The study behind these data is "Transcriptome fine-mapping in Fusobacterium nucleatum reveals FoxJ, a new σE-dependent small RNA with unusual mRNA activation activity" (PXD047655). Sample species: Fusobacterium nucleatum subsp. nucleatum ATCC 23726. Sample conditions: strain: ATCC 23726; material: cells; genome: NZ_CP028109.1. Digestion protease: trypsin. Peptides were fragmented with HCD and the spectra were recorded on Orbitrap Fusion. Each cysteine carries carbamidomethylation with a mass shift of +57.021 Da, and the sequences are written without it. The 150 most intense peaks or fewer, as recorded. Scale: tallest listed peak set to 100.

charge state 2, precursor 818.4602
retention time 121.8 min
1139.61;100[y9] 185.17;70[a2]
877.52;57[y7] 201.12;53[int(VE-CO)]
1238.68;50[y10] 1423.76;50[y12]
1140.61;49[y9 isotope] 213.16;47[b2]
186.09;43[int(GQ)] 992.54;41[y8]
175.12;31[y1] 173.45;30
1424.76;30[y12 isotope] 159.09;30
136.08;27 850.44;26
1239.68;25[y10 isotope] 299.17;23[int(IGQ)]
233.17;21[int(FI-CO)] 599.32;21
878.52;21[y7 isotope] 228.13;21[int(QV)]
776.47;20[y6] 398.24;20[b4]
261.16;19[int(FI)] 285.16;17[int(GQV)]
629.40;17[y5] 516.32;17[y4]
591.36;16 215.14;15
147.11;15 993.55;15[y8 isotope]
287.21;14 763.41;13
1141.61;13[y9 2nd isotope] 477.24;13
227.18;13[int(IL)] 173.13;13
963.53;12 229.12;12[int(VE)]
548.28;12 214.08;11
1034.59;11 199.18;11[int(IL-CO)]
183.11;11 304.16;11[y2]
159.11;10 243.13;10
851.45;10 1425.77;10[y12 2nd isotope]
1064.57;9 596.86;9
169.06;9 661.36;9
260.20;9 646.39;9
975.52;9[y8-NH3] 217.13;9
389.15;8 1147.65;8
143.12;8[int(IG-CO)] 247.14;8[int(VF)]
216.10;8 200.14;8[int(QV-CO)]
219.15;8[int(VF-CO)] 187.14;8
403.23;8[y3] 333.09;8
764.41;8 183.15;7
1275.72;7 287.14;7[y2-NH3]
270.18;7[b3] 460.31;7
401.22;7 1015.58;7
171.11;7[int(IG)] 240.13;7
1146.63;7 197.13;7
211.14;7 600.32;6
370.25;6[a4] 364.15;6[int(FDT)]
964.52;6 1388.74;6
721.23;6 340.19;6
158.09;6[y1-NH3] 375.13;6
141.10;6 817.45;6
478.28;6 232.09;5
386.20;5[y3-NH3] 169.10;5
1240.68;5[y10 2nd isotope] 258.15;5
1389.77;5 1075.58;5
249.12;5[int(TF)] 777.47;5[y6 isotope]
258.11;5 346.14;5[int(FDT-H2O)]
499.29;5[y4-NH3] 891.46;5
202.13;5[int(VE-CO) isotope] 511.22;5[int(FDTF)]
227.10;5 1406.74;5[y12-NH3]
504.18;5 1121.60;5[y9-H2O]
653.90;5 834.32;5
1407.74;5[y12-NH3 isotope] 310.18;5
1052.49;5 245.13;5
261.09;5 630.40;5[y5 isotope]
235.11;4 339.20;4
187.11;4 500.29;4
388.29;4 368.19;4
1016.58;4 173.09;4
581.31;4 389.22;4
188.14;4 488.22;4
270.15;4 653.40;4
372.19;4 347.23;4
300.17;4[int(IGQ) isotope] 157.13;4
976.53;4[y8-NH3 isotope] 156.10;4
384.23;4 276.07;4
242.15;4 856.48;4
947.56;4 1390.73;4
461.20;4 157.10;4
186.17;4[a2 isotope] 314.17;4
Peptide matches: {"VIGQVFDTFILVER": "99%"}
Modifications: none
Formula: C77H122N18O21
Calculated mass: 1634.9032 Da
Mass error: +1.6 ppm
Intensity explained: 60%
Cleavages seen: 12 of 13
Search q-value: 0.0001
Source protein: DNA mismatch repair protein MutL (mutL, D5RD84)
Protein positions: 456-469
Observed mass: 1634.906 Da
Stretches of unproven order: V1-I2